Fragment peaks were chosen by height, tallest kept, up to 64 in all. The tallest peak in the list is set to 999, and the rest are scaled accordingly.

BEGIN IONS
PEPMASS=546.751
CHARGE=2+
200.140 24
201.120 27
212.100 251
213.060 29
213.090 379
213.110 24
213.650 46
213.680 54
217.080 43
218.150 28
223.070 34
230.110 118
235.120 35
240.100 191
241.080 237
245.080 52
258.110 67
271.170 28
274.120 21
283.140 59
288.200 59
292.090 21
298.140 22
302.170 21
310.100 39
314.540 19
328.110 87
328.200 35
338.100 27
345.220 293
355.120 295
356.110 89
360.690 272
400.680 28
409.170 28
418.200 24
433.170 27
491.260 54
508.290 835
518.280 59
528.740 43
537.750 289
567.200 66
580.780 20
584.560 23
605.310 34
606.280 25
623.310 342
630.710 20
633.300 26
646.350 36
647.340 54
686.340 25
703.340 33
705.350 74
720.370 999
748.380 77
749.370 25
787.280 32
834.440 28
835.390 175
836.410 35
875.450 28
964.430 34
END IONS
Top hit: QEDPDYGLR, high
Elemental formula: C46H69N13O18 | Matched intensity: 71% | Source protein: Catalase (Cat, P04762) | Position in protein: 255-263 | Taxon: Rattus norvegicus | Precursor neutral mass: 1091.487 Da | Cleavage: one end was not made by the enzyme | Residues the ladder does not order: L8-R9
Peak assignments:
- 230.110: a2
- 240.100: b2-18
- 241.080: b2-17
- 258.110: b2
- 288.200: y2
- 328.110: internal-DPD
- 328.200: y3-17
- 345.220: y3
- 355.120: b3-18
- 356.110: b3-17
- 360.690: y6^2
- 418.200: y7^2
- 433.170: internal-PDYG
- 491.260: y4-17
- 508.290: y4
- 537.750: precursor-18^2
- 567.200: b5-18
- 605.310: y5-18
- 606.280: y5-17
- 623.310: y5
- 703.340: y6-17
- 720.370: y6
- 787.280: b7-18
- 835.390: y7
- 964.430: y8

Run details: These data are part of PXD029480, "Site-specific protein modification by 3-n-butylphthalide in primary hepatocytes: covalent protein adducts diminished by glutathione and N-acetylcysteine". Sample origin: Rattus norvegicus. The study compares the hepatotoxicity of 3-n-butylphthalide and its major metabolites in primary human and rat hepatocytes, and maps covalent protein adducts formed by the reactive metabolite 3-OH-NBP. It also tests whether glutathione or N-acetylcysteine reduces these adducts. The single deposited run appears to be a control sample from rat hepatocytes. The proteins underwent trypsin digestion. Measured on Q Exactive HF-X.